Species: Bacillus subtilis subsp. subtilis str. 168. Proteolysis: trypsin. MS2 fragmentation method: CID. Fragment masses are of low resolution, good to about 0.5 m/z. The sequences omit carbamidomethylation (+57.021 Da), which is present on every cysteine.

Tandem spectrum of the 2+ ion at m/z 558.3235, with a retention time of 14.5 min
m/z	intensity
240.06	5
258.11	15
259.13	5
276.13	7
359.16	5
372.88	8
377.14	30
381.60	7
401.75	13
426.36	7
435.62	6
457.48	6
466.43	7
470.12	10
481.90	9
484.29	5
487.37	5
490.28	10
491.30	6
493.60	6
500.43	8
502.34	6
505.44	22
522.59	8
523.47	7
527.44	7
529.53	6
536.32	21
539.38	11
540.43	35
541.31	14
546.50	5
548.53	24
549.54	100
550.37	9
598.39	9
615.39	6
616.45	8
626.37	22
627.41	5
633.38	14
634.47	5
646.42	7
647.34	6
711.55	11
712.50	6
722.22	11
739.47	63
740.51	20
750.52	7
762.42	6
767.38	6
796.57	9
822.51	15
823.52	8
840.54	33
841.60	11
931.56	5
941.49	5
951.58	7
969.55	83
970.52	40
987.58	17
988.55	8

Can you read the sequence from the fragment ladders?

The 2+ precursor at m/z 558.3235 corresponds to a neutral mass of 1114.632 Da.

Starting from water plus a proton (19.018), the y series reads from the C-terminus:
y2 276.13: +257.11 = tentatively A + W, or C(+57.02) + P, or E + K/Q, or R + T, order unknown
y3 377.14: +101.01 = T
y4 490.28: +113.14 = L/I
y? 646.42: +156.14 = tentatively R, or G + V, order unknown
y? 931.56: +285.14 = tentatively E + R, or V + W, order unknown
Last y ion to whole peptide (MH+): 184.08 = tentatively A + L/I, or P + S, order unknown

For the b series, read from the N-terminus and start from a proton (1.007):
b? 527.44: +526.43 = an unresolved gap
b? 626.37: +98.93 = V
b? 739.47: +113.10 = L/I
b? 840.54: +101.07 = T
b? 969.55: +129.01 = E
From: last b ion; to: whole peptide (MH+ - H2O); difference: 128.08 = K/Q

Across the two ladders, b 527.44 to the complement of y 646.42: 57.21 = G

These singly charged ions give only part of the sequence: <184.08><285.14>GVLTE(K/Q). Leu and Ile weigh the same, so both are written L.

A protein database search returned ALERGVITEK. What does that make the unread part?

- AL: calculated 184.121, observed 184.08
- ER: calculated 285.144, observed 285.14
Total: 1114.635 Da calculated, 1114.632 Da from the precursor.

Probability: 99%
Peaks accounted for: {"276.13": "y2", "377.14": "y3", "490.28": "y4", "646.42": "y6", "401.75": "y7++", "931.56": "y8", "466.43": "y8++", "527.44": "b5", "626.37": "b6", "739.47": "b7", "840.54": "b8", "969.55": "b9", "258.11": "y2-H2O", "359.16": "y3-H2O", "822.51": "b8-H2O", "951.58": "b9-H2O", "598.39": "a6", "549.54": "parent-H2O++", "627.41": "b6 M+1", "740.51": "b7 M+1", "841.60": "b8 M+1", "970.52": "b9 M+1"}